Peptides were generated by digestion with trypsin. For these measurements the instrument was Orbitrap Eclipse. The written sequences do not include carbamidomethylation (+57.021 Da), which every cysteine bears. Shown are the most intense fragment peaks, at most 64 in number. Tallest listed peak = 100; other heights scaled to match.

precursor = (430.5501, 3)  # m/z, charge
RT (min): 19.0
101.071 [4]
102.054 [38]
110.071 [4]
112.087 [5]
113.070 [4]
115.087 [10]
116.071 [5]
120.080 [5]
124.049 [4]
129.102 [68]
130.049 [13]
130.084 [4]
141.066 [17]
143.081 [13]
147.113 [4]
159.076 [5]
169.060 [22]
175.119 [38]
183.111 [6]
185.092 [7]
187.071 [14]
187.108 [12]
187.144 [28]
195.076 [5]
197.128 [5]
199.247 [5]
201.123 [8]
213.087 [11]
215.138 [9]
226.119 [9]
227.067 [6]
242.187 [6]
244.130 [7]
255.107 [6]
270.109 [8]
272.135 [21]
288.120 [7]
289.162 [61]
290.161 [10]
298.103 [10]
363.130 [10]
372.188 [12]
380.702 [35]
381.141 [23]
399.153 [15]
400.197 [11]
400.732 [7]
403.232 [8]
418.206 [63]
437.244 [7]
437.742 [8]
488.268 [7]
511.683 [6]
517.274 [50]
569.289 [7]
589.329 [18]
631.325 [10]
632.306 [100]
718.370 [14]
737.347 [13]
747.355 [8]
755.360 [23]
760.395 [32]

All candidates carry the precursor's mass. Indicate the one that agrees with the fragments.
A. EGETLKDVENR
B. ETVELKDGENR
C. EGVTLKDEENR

Answer A: EGETLKDVENR. b and y ion matches: 9 for A, 3 for B and 4 for C.

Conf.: 99%
Interpreted peaks:
102.054: a1
112.087: imm. R-NH3
159.076: a2
169.060: b2-H2O
175.119: y1
187.071: b2
187.144: int(TL-CO)
197.128: int(TL-H2O)
215.138: int(TL)
242.187: int(LK)
244.130: int(KD)
272.135: y2-NH3
288.120: a3
289.162: y2
298.103: b3-H2O
372.188: y6-NH3^2
380.702: y6^2
399.153: b4-H2O
400.197: y3-H2O
418.206: y3
437.244: y7^2
517.274: y4
632.306: y5
755.360: b7-H2O
760.395: y6